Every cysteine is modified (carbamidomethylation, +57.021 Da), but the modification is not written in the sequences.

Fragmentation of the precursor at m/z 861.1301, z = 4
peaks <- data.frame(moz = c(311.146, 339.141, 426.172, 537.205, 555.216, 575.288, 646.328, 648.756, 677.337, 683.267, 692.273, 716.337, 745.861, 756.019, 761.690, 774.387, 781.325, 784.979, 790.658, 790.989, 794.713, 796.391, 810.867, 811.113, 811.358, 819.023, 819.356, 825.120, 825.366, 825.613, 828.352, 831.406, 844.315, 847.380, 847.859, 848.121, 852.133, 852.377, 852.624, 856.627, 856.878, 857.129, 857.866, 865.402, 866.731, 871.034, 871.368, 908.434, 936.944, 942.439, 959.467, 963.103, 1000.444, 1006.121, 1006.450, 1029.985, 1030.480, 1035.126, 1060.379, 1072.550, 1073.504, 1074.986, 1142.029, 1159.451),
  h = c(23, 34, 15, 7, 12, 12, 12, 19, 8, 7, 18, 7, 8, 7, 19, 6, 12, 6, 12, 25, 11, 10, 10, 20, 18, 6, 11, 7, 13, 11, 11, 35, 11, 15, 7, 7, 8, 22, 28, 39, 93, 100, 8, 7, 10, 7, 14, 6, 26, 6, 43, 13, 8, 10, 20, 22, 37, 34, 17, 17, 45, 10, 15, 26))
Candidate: GSGHSESSDSEVHSWGSHTHSGHIQGQAGSQQR
How sure: near certain
Calculated monoisotopic mass: 3440.4863 Da
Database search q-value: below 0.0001
Stretches of unproven order: G1-S2, G3-H4, S7-D9, S10-E11, S17-H18, S21-H23, G29-R33
Annotation: p-NH3++++ isotope = 857.129, p-NH3++++ = 856.878, y20++ = 1073.504, y9 = 959.467, p-H2O++++ = 856.627, y19++ isotope = 1030.480, y8 = 831.406, y29+++ = 1035.126, b4 = 339.141, y18++ = 936.944, b12 = 1159.451, b23+++ isotope = 790.989, a4 = 311.146, y19++ = 1029.985, y28+++ isotope = 1006.450, y21+++ = 761.690, b13++ = 648.756, b14++ = 692.273, b11 = 1060.379, y10 = 1072.550, y21++ = 1142.029, b5 = 426.172, b25+++ isotope = 871.368, y31++++ isotope = 825.366, y27+++ = 963.103, b23+++ = 790.658, b6 = 555.216, y6 = 646.328, y5 = 575.288, y22+++ = 794.713, y31++++ 2nd isotope = 825.613, b24+++ = 828.352, b9 = 844.315, y24+++ = 866.731, y28+++ = 1006.121, y15++ = 796.391, y14++ = 745.861, y13++ = 677.337, b14-H2O++ = 683.267, y31++++ = 825.120, b6-H2O = 537.205, b25+++ = 871.034, y17++ = 908.434, y7 = 774.387, y9-NH3 = 942.439

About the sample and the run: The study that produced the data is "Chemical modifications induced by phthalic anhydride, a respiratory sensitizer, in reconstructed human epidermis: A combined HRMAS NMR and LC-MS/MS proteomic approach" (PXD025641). The sample analysed here came from Homo sapiens. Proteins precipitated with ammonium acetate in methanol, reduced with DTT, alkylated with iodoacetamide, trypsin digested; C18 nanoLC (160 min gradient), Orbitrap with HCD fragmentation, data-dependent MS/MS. Sample details: material: reconstructed human epidermis. The protein sample was treated with trypsin for digestion. MS instrument: Q Exactive HF.